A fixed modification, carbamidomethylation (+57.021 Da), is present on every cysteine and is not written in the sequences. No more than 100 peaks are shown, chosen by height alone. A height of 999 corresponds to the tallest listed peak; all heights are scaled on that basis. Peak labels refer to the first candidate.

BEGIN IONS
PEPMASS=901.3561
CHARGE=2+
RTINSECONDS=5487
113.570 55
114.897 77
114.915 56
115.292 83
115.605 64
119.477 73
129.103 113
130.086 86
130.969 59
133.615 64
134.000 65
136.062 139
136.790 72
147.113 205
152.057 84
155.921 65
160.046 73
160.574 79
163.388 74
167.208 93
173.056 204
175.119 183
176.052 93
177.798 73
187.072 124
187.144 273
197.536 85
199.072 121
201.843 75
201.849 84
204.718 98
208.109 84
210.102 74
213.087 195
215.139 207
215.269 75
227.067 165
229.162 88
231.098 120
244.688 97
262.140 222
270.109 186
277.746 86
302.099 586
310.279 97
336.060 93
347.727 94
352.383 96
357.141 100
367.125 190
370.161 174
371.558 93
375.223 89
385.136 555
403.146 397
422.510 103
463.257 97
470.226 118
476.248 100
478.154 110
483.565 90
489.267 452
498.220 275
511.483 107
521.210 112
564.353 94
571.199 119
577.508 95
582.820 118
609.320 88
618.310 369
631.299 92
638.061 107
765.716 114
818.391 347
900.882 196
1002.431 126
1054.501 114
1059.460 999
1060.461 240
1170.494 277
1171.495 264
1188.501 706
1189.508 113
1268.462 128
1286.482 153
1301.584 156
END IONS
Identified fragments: 129.103 y1-18, 130.086 y1-17, 147.113 y1, 173.056 b2, 187.072 internal-GE, 187.144 internal-TL-28, 213.087 internal-ET-18, 215.139 internal-TL, 231.098 internal-ET, 262.140 y2, 302.099 b3, 375.223 y3, 385.136 b4-18, 403.146 b4, 489.267 y4, 498.220 b5-18, 618.310 y5, 818.391 y7, 1002.431 y9-98, 1059.460 y10-98, 1060.461 y10-98 M+1, 1188.501 y11-98, 1189.508 y11-98 M+1, 1268.462 y11-18, 1286.482 y11, 1301.584 y12-98
Best candidate: DGETLEGS(+79.97)DAEENLDK
Assignment confidence: 99%
Calculated mass: 1800.6939 Da
Bond coverage: 10 of 15
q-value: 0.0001
Protein match: Chromodomain-helicase-DNA-binding protein 7 (Chd7, A2AJK6)
Measured neutral mass: 1800.698 Da
Order not fixed by the main ion series: D1-G2, E6-D9, A10-E11

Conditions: The sample material stems from Mus musculus. Recorded for this sample: material: cerebellar neural progenitor cells (primary culture); extract: phosphopeptides. Proteins were proteolysed with trypsin. Instrument used: LTQ Orbitrap Elite.